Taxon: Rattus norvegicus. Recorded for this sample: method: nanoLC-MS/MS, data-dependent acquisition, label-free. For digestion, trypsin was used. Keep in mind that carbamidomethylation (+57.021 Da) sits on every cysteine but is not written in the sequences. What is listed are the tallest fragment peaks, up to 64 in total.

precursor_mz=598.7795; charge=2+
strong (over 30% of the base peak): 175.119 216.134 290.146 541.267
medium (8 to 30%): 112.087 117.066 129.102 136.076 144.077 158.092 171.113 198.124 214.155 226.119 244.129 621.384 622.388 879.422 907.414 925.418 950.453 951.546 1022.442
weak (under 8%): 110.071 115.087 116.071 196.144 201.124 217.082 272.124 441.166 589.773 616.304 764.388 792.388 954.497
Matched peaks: y1 (175.119); y2 (290.146); y3 (441.166); y10++ (541.267); b3 (272.124); b9 (907.414); b10 (1022.442); y1-NH3 (158.092); a3 (244.129); a9 (879.422); precursor-H2O++ (589.773); int. VA (171.113); int. SI (201.124); immonium R-NH3 (112.087)
Interpretation: DGVANVSIEDR and a sodium ion in place of a proton (+21.982 Da), position not fixed by the fragments
Est. probability: 0.90